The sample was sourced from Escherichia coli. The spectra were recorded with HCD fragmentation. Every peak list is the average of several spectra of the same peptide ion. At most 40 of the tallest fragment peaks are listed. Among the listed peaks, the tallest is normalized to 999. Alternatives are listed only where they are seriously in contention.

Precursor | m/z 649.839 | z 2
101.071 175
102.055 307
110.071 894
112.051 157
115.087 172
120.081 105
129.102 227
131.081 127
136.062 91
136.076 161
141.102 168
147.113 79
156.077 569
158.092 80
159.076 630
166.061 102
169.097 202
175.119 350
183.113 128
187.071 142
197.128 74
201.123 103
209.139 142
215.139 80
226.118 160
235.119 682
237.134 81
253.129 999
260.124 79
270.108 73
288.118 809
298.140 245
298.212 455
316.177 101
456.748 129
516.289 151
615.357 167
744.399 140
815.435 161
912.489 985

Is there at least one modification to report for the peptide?
Yes, it carries methylation on D7.

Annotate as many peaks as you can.
175.119: y1+ +R, 516.289: y5+, 615.357: y6+ +V, 744.399: y7+ +D[Methyl], 815.435: y8+ +A, 912.489: y9+ +P, 456.748: y9++, 159.076: b2+ +TG, 288.118: b3+ +E, 158.092: y1-NH3+, 270.108: b3-H2O+, 131.081: a2+, 260.124: a3+, 298.140: int PAD[Methyl], 101.071: imm(Q), 102.055: imm(E)

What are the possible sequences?
TGEVPAD[Methyl]VAAQAR, 0.99

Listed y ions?
y1, y5, y6, y7, y8 and y9.